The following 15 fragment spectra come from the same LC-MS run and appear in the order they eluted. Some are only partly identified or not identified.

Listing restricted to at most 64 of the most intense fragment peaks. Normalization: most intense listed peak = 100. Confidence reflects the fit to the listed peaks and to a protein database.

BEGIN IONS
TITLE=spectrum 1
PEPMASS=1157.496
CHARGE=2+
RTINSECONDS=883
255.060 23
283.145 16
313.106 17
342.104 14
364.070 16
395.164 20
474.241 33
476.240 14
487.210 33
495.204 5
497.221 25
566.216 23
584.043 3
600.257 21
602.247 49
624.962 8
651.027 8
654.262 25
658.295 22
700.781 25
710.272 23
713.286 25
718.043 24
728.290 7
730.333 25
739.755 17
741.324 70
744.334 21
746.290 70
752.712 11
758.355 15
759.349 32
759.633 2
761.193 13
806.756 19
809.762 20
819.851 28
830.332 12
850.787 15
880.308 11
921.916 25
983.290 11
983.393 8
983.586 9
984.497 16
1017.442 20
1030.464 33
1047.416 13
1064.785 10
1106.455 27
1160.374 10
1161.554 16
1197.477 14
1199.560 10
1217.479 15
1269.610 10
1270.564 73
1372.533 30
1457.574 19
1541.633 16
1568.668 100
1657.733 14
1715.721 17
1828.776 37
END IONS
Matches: unassigned
Measured neutral mass: 2312.977 Da

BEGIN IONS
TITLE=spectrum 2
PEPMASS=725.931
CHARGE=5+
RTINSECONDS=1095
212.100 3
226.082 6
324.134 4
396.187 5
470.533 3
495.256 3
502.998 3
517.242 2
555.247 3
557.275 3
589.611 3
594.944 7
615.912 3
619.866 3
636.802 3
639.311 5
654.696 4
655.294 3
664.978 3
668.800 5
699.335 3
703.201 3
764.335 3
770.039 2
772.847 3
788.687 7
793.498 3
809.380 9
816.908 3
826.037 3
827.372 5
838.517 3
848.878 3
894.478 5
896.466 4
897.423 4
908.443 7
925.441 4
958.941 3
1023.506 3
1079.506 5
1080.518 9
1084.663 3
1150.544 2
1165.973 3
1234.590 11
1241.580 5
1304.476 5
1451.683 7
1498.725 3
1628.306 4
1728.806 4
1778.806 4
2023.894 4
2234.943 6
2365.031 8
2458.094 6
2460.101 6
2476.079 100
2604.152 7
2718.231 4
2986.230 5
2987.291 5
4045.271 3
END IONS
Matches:
#1 GPP(ox)GAVGSP(ox)GVNGAP(ox)GEAGRDGNP(ox)GSDGPP(ox)GRDGQP(ox)GHK (prob. 0.35)
#2 another sequence or form (prob. 0.65)
Measured neutral mass: 3624.619 Da
Fragment annotation: 396.187: b5, 495.256: b6, 639.311: b8, 809.380: b10, 826.037: y25^3, 908.443: b11, 1079.506: b13, 1080.518: y10, 1150.544: b14, 1234.590: y12, 2458.094: y25-H2O, 2476.079: y25, 2604.152: y27, 2718.231: y28, 2987.291: b33

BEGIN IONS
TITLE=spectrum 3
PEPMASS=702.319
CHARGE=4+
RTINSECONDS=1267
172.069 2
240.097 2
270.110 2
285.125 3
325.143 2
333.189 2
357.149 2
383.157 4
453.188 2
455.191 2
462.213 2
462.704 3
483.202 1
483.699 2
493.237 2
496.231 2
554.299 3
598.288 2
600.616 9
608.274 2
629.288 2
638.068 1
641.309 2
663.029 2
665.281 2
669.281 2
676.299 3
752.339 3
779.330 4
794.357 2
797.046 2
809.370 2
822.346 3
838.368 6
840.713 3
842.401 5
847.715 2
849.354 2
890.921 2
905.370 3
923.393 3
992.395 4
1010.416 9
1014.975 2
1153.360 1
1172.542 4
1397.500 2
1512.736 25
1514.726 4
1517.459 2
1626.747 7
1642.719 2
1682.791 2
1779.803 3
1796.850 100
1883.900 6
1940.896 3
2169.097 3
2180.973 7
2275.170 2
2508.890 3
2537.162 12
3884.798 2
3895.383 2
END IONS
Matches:
#1 DGPP(ox)GPAGNSGSP(ox)GNP(ox)GVAGP(ox)KGDAGQP(ox)GEK (prob. 0.40)
#2 another sequence or form (prob. 0.60)
Measured neutral mass: 2805.247 Da
Fragment annotation: 270.110: b3, 383.157: b4, 455.191: internal P(ox)GNP(ox)G, 493.237: y10-NH3^2, 608.274: b7, 665.281: b8, 779.330: b9, 842.401: y18^2, 849.354: b10-NH3, 905.370: b11-H2O, 923.393: b11, 992.395: b12-H2O, 1010.416: b12, 1172.542: y12, 1512.736: y16, 1626.747: y17, 1779.803: y19-NH3, 1796.850: y19, 1883.900: y20, 1940.896: y21, 2180.973: y24-H2O, 2537.162: y28

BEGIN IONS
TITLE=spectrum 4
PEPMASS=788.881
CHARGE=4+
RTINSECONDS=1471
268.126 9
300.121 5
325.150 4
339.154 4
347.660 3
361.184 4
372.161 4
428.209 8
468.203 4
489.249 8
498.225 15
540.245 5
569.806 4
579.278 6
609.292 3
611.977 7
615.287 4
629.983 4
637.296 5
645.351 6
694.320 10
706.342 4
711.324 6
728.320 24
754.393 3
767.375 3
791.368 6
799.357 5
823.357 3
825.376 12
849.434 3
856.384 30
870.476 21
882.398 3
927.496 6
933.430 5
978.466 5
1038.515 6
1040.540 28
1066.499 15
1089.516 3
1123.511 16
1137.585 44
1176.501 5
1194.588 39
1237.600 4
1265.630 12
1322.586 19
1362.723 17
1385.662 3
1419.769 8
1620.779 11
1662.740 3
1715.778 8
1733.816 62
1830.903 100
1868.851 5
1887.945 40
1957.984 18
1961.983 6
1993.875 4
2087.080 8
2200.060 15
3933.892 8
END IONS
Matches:
#1 GAP(ox)GEKGEGGPP(ox)GAAGPP(ox)GGSGPAGPP(ox)GPQGVKGER (prob. 0.35)
#2 another sequence or form (prob. 0.65)
Measured neutral mass: 3151.495 Da
Fragment annotation: 268.126: internal GPP(ox), 300.121: internal P(ox)GE, 325.150: internal GGPP(ox), 361.184: y3, 629.983: y21^3, 799.357: b9, 856.384: b10, 870.476: y8, 927.496: y9, 1040.540: y10, 1066.499: b12, 1123.511: b13, 1137.585: y11, 1322.586: b16, 1362.723: y14, 1620.779: y18, 1715.778: b21-H2O, 1830.903: y20, 1887.945: y21, 2200.060: y25

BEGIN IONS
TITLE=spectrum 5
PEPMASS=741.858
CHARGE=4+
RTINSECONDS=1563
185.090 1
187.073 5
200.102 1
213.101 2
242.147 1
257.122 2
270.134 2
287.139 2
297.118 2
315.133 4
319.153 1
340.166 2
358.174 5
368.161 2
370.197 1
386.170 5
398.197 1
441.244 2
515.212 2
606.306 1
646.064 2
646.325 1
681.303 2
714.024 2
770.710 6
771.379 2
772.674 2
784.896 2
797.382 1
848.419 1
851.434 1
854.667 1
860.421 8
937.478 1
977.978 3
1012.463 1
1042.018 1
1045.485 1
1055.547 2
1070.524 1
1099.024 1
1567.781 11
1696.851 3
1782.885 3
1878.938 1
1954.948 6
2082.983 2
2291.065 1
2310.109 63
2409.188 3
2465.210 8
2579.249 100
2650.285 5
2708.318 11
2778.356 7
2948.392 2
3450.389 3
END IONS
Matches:
#1 GEAGAP(ox)GVP(ox)GGKGDSGAP(ox)GERGPP(ox)GTAGTP(ox)GLR (prob. 0.35)
#2 another sequence or form (prob. 0.65)
Measured neutral mass: 2963.403 Da
Fragment annotation: 187.073: b2, 200.102: internal AGA, 297.118: b4-H2O, 315.133: b4, 358.174: a5, 368.161: b5-H2O, 386.170: b5, 441.244: y4-NH3, 714.024: y23^3, 770.710: y25^3, 848.419: y18^2, 860.421: y28^3, 977.978: y21^2, 1042.018: y22^2, 1055.547: y11, 1070.524: y23^2, 1099.024: y24^2, 1567.781: y16, 1782.885: y19, 1954.948: y21, 2082.983: y22, 2310.109: y25, 2409.188: y26, 2579.249: y28, 2650.285: y29, 2778.356: y31

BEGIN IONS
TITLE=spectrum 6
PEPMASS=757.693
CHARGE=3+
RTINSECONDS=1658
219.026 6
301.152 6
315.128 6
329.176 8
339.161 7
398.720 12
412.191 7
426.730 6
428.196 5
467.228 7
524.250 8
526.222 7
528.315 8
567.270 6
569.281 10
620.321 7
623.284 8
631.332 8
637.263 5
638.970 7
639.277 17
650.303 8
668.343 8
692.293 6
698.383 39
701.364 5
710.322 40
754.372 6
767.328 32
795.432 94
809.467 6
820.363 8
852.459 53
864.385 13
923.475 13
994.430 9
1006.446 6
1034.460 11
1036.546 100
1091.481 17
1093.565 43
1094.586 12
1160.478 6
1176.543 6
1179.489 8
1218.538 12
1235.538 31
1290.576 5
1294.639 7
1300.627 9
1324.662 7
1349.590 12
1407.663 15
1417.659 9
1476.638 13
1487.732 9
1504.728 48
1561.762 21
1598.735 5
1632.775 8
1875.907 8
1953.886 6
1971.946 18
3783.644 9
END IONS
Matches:
#1 GEGGPP(ox)GAAGPP(ox)GGSGP(ox)AGPP(ox)GPQGVK (prob. 0.70)
#2 another sequence or form (prob. 0.30)
Measured neutral mass: 2270.057 Da
Fragment annotation: 315.128: internal P(ox)GGS, 426.730: y9^2, 467.228: internal PP(ox)GAAG, 528.315: y5, 639.277: b8, 692.293: b9-H2O, 698.383: y7, 710.322: b9, 767.328: b10, 795.432: y8, 852.459: y9, 864.385: b11, 1034.460: b13, 1036.546: y11, 1091.481: b14, 1093.565: y12, 1160.478: b15-H2O, 1235.538: b16, 1294.639: y15, 1407.663: y16, 1476.638: b19, 1487.732: y17-NH3, 1504.728: y17, 1561.762: y18, 1632.775: y19

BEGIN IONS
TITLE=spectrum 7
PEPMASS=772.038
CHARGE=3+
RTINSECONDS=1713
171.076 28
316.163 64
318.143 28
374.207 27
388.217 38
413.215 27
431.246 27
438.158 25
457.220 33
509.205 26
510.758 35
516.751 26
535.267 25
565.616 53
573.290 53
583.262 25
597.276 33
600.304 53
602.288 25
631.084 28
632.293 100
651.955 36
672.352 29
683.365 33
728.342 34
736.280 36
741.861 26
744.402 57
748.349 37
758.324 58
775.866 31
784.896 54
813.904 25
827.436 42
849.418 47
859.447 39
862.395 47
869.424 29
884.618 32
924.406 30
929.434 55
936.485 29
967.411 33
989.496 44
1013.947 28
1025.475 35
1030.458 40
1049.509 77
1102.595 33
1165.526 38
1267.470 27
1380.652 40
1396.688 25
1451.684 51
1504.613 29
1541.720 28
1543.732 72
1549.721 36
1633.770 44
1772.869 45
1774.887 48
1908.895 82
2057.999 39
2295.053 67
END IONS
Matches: no peptide assigned
Measured neutral mass: 2313.092 Da

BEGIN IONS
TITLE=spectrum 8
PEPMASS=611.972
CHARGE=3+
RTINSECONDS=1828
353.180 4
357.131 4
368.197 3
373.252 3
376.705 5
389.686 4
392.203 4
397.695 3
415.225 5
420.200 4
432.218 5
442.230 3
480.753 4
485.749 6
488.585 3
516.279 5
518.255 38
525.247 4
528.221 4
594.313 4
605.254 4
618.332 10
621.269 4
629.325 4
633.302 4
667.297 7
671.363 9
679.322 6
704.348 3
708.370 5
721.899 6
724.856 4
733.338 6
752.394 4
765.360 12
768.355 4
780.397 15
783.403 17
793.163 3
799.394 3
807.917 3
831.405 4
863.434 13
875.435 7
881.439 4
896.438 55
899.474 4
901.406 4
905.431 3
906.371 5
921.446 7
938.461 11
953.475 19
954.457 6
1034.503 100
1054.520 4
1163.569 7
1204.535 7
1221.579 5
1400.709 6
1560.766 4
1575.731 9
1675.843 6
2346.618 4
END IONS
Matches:
#1 TGPP(ox)GPSGITGP(ox)P(ox)GPP(ox)GAAGK (prob. 0.20)
#2 TGPP(ox)GPSGITGP(ox)PGP(ox)P(ox)GAAGK (prob. 0.10)
#3 another sequence or form (prob. 0.70)
Same sequence; the site is what is uncertain.
Measured neutral mass: 1832.894 Da
Fragment annotation, assuming the first: 392.203: y9^2, 516.279: y6, 724.856: y17-NH3^2, 752.394: a9, 780.397: b9, 783.403: y9, 863.434: b10-H2O, 881.439: b10, 896.438: y10, 938.461: b11, 953.475: y11, 1054.520: y12, 1221.579: b14, 1560.766: y18-H2O, 1675.843: y19

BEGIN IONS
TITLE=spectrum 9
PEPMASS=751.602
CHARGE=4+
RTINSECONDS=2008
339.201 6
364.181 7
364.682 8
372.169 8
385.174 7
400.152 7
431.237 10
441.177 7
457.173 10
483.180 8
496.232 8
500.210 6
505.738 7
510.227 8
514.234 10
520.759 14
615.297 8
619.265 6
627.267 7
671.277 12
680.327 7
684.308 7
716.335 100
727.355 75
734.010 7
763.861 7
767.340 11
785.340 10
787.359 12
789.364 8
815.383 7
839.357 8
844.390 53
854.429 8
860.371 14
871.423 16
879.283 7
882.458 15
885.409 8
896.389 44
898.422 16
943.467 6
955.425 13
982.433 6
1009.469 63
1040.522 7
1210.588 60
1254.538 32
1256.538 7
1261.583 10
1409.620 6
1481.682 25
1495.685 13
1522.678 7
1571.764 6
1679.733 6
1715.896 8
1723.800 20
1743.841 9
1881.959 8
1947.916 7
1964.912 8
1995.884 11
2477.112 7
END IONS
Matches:
#1 GDRGDP(ox)GPAGLP(ox)GSQGAP(ox)GTP(ox)GPVGAP(ox)GDAGQR (prob. 0.35)
#2 another sequence or form (prob. 0.65)
Measured neutral mass: 3002.379 Da
Fragment annotation: 339.201: internal PAGL, 385.174: internal P(ox)GTP(ox), 431.237: y4, 496.232: b11-H2O^2, 520.759: y11^2, 671.277: b7, 716.335: y7, 787.359: y8, 839.357: b9, 844.390: y9, 896.389: b10, 943.467: y10, 982.433: b22^2, 1009.469: b11, 1040.522: y11, 1210.588: y13, 1481.682: y16, 1522.678: b17

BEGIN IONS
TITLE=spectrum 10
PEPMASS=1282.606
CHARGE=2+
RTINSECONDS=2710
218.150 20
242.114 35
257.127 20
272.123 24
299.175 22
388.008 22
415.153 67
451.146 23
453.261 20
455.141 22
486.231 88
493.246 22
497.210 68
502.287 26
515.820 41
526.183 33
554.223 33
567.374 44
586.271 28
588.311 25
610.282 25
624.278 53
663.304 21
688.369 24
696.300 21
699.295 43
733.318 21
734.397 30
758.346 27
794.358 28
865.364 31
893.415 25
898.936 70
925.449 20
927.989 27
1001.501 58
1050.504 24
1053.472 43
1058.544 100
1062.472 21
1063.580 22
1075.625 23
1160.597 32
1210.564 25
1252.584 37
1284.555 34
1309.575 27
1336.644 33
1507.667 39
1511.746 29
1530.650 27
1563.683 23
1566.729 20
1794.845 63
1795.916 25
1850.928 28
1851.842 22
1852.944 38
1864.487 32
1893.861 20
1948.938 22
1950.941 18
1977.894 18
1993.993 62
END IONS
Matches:
#1 GNDGAVGAAGP(ox)P(ox)GPTGPTGPP(ox)GFP(ox)GAAGAK (prob. 0.35)
#2 another sequence or form (prob. 0.65)
Measured neutral mass: 2563.197 Da
Fragment annotation: 218.150: y2, 242.114: internal AGP(ox), 257.127: internal GAAG, 415.153: b5, 554.223: b7-NH3, 624.278: b8-H2O, 696.300: b9-NH3, 734.397: y8, 865.364: b11-H2O, 1001.501: y11, 1053.472: b13, 1058.544: y12, 1511.746: y17, 1563.683: b19, 1794.845: y20, 1977.894: b23, 1993.993: y23

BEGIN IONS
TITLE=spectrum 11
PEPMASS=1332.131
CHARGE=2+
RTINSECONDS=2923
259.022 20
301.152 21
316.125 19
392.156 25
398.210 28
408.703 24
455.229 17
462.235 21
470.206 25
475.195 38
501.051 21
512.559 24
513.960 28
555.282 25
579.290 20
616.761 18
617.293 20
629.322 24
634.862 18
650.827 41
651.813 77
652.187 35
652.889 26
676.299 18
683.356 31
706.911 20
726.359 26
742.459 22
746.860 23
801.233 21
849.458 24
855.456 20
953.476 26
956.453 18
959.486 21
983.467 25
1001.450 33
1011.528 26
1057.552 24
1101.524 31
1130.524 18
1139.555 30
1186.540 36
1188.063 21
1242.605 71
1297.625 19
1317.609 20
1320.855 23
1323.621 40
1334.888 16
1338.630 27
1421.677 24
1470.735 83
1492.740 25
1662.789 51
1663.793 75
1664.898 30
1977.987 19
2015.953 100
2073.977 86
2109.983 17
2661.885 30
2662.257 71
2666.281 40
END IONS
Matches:
#1 GFSGLQGPP(ox)GSPGSPGEQGPSGASGPAGPR (prob. 0.40)
#2 another sequence or form (prob. 0.60)
Measured neutral mass: 2662.247 Da
Fragment annotation: 462.235: b5, 726.359: b8-H2O, 953.476: y11, 983.467: b11-H2O, 1001.450: b11, 1101.524: y25^2, 1323.621: precursor-NH3^2, 1421.677: y16, 1662.789: y19, 1663.793: y19+i, 2073.977: y24, 2109.983: b24

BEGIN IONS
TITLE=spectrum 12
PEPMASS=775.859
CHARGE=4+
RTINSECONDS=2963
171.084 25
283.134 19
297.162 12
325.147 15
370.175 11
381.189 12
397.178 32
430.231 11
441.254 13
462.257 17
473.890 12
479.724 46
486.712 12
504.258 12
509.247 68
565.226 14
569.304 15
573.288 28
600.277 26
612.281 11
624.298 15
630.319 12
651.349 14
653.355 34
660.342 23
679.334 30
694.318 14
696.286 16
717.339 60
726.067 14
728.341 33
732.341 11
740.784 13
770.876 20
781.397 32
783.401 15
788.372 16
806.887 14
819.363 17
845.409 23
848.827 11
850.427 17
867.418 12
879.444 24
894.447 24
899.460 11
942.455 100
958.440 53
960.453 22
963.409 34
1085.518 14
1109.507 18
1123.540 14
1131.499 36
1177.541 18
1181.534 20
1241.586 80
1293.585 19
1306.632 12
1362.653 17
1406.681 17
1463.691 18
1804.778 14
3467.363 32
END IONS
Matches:
#1 GLP(ox)GP(ox)PGAP(ox)GPQGFQGPPGEP(ox)GEP(ox)GASGPM(ox)GPR (prob. 0.10)
#2 GLP(ox)GP(ox)PGAP(ox)GPQGFQGPP(ox)GEPGEP(ox)GASGPM(ox)GPR (prob. 0.10)
#3 GLP(ox)GPP(ox)GAP(ox)GPQGFQGP(ox)PGEPGEP(ox)GASGPM(ox)GPR (prob. 0.10)
#4 another sequence or form (prob. 0.70)
Same sequence; the site is what is uncertain.
Measured neutral mass: 3099.407 Da
Fragment annotation, assuming the first: 479.724: y10^2, 573.288: y5, 600.277: internal P(ox)GPQGF, 651.349: a8, 679.334: b8, 717.339: y7, 781.397: y9-CH4SO, 788.372: y8, 819.363: y17^2, 845.409: y9, 894.447: y10-CH4SO, 958.440: y10, 1406.681: b15, 1463.691: b16, 1804.778: y19-H2O

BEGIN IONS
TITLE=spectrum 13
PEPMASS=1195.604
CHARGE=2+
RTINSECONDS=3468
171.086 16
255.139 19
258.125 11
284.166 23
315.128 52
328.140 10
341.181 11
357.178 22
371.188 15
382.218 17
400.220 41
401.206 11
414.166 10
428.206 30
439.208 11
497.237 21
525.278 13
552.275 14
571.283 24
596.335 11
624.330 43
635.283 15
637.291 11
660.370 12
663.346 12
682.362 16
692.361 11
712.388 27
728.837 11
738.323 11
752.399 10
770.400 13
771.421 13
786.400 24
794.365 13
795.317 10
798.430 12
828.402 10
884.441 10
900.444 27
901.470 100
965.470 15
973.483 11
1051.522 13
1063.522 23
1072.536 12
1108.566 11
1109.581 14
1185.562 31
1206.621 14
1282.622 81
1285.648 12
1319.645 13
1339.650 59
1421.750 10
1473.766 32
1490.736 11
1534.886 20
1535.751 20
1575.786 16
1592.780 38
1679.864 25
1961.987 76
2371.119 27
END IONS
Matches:
#1 GEAGLP(ox)GLSGPVGPP(ox)GNP(ox)GANGLTGAK (prob. 0.40)
#2 another sequence or form (prob. 0.60)
Measured neutral mass: 2389.193 Da
Fragment annotation: 315.128: b4, 341.181: internal GLP(ox)G, 371.188: internal EAGL, 428.206: b5, 660.370: y7, 770.400: y9-H2O, 884.441: y10-NH3, 901.470: y10, 973.483: y22-NH3^2, 1051.522: b12, 1072.536: y12, 1108.566: b13, 1185.562: y13, 1282.622: y14, 1339.650: y15, 1535.751: y17, 1575.786: y18-NH3, 1592.780: y18, 1679.864: y19

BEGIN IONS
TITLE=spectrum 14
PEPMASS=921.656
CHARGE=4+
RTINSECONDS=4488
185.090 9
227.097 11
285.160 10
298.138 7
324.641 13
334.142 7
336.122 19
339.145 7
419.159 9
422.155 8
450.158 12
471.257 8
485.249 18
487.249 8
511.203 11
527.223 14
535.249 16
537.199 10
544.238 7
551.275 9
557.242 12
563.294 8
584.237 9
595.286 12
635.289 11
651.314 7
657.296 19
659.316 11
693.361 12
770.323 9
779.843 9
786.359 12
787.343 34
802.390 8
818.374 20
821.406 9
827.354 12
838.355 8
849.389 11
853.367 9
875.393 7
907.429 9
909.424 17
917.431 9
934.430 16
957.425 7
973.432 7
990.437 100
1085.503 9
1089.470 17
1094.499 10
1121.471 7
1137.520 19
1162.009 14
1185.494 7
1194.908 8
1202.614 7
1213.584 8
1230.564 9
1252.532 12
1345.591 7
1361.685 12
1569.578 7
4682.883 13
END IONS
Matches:
#1 GSQGSQGPAGPP(ox)GPP(ox)GPP(ox)GP(ox)P(ox)GVSGGGYDFGFEGDFYR (prob. 0.20)
#2 GSQGSQGPAGPP(ox)GPP(ox)GP(ox)P(ox)GPP(ox)GVSGGGYDFGFEGDFYR (prob. 0.05)
#3 another sequence or form (prob. 0.75)
Same sequence; the site is what is uncertain.
Measured neutral mass: 3682.595 Da
Fragment annotation, assuming the first: 334.142: internal GFE, 336.122: internal GYD, 485.249: y3, 527.223: b6-H2O, 584.237: b7-H2O, 657.296: y5, 827.354: b10, 990.437: y8, 1094.499: b13, 1137.520: y9, 1162.009: y22^2, 1252.532: y10

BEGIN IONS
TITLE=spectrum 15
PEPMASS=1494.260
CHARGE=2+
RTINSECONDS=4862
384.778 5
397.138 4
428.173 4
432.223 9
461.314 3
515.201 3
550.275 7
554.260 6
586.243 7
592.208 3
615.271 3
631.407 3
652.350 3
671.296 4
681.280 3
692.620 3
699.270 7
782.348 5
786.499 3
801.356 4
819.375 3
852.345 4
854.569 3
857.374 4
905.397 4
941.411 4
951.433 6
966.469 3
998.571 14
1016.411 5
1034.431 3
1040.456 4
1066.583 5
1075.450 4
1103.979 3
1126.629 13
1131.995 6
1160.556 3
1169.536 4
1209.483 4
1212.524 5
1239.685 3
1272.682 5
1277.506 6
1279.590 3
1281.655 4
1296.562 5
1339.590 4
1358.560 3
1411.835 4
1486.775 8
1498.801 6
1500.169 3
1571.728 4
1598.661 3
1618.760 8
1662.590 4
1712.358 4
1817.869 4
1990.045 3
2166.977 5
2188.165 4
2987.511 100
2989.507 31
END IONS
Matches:
#1 GPSGEP(ox)GTTGPP(ox)GTAGPQGLLGAP(ox)GILGLP(ox)GSR (prob. 0.35)
#2 another sequence or form (prob. 0.65)
Measured neutral mass: 2986.505 Da
Fragment annotation: 428.173: b5, 432.223: y4, 681.280: b8-H2O, 857.374: b10, 998.571: y10, 1126.629: y12, 1239.685: y13, 1296.562: b15, 2188.165: y24, 2987.511: precursor

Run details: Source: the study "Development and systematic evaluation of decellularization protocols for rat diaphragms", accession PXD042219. The sample was obtained from Rattus norvegicus. About 5 mg decellularized diaphragm tissue was homogenized and lyophilized, then digested by filter-aided sample preparation (FASP). Nano-LC (UltiMate 3000) coupled to an ESI-QTOF Impact II mass spectrometer. Protease for the digest: trypsin. The measurements were made on impact II.